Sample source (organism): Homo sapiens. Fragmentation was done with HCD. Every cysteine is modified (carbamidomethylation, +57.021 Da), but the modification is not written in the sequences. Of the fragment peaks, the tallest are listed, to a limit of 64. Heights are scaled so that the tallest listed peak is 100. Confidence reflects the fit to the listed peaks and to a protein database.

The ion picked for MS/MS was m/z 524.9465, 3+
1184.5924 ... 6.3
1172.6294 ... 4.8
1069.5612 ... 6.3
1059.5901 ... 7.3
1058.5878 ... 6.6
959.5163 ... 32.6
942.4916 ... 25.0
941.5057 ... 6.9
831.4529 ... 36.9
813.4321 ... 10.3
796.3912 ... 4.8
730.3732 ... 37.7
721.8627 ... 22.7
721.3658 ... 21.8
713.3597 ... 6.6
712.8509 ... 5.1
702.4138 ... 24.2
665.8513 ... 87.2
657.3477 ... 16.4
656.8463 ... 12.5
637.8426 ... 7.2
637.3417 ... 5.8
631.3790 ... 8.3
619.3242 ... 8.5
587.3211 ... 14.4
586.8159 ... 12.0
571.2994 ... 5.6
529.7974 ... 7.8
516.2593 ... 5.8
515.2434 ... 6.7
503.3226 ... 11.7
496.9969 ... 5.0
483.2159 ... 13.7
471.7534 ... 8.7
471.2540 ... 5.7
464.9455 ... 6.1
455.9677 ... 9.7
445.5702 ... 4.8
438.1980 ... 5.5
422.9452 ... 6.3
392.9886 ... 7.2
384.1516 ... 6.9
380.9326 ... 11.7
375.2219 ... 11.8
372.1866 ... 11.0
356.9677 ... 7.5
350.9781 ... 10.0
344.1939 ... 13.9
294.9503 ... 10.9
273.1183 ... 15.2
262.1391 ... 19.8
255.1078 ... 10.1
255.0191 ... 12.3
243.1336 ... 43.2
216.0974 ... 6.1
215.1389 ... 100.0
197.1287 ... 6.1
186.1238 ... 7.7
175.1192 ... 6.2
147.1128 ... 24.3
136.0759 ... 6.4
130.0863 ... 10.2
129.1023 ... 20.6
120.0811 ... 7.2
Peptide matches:
1. LEQLEEEAKQLN(+0.98)K [90%]
Modifications: deamidation on N12
Elemental formula: C67H113N17O26
Calculated monoisotopic mass: 1571.8043 Da
Precursor mass error: +8.5 ppm
Share of listed intensity explained: 59%
Bonds covered: 8 of 12
Peak labels:
129.10 → y1-H2O
130.09 → y1-NH3
147.11 → y1
215.14 → a2
243.13 → b2
262.14 → y2
375.22 → y3
471.75 → y8-H2O²⁺
631.38 → y5
656.85 → y11-H2O²⁺
657.35 → y11-H2O²⁺ iso1
665.85 → y11²⁺
702.41 → y6
721.37 → y12-H2O²⁺
721.86 → y12-NH3²⁺
730.37 → y12²⁺
813.43 → y7-H2O
831.45 → y7
942.49 → y8-H2O
1184.59 → y10-H2O